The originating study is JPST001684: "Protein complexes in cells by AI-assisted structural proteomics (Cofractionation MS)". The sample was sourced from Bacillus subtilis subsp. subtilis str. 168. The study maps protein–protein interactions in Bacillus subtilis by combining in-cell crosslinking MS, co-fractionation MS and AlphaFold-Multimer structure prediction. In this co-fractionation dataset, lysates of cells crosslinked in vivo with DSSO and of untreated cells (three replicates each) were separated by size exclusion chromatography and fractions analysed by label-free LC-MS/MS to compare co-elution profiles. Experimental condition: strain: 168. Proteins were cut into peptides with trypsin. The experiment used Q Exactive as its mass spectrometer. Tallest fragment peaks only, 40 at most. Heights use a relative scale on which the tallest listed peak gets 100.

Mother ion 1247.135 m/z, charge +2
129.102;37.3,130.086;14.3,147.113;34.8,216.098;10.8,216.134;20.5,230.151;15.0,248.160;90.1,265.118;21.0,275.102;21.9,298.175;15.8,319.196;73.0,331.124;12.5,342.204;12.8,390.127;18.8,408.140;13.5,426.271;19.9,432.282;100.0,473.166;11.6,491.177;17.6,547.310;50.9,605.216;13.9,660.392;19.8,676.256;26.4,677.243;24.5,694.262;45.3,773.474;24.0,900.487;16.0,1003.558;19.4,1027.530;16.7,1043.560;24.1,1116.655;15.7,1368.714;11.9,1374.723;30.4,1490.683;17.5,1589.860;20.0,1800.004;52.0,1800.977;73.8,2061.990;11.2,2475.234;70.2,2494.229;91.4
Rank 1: EYDTNAPISKEELTELLDLATK
Confidence in the match: 0.99
Chemical formula: C109H177N25O41; Explained intensity: 78%; Bonds covered: 13 of 21; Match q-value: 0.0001; Protein match: Putative NAD(P)H nitroreductase YodC (yodC, P81102); Order taken from the database: E1-D3, T4-A6, P7-I8, S9-K10, T14-E15
Fragment assignments:
432.282,y(4)
248.160,y(2)
319.196,y(3)
1800.004,y(16)
547.310,y(5)
694.262,b(6)
129.102,y(1)-H2O
147.113,y(1)
1374.723,y(12)
676.256,b(6)-H2O
677.243,b(6)-NH3
1043.560,y(19)++
773.474,y(7)
275.102,b(2)-H2O
265.118,a(2)
216.134,internal-SK
1589.860,y(14)
426.271,internal-PISK
660.392,y(6)
1003.558,y(9)
390.127,b(3)-H2O
491.177,b(4)-H2O
1490.683,b(13)
900.487,y(16)++
298.175,internal-PIS
1116.655,y(10)
230.151,y(2)-H2O
130.086,y(1)-NH3
605.216,b(5)-H2O
408.140,b(3)
342.204,internal-LLD
331.124,internal-DTN
2061.990,b(18)
216.098,internal-TN